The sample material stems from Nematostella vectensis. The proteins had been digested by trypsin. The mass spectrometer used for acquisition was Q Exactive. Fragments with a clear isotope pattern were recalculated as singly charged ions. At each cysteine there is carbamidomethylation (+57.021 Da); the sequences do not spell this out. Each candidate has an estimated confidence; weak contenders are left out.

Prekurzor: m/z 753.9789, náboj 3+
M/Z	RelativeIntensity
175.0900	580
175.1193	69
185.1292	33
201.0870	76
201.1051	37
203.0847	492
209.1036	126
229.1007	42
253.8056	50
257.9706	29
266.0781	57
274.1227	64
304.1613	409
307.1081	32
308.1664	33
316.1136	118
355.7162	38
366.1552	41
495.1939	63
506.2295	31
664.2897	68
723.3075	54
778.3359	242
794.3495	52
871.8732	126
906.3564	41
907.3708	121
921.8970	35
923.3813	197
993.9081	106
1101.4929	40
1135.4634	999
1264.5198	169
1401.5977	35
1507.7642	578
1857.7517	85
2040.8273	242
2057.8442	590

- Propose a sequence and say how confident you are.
  AMAEDINNHEPMENGTSDER [99%]

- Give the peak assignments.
  a2 175.0900
y1 175.1193
internal AE 201.0870
internal PM-CO 201.1051
b2 203.0847
internal PM 229.1007
b3 274.1227
y2 304.1613
internal AED 316.1136
internal NNHE 495.1939
y4 506.2295
y6 664.2897
y7 778.3359
y15²⁺ 871.8732
y8 907.3708
y17²⁺ 993.9081
y10 1135.4634
y11 1264.5198
y16 1857.7517
y18-NH3 2040.8273
y18 2057.8442

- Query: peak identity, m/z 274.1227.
  That's b3 at m/z 274.1227, in other words the first 3 residues (AMA), charge 1+.

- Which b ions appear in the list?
  b2 and b3.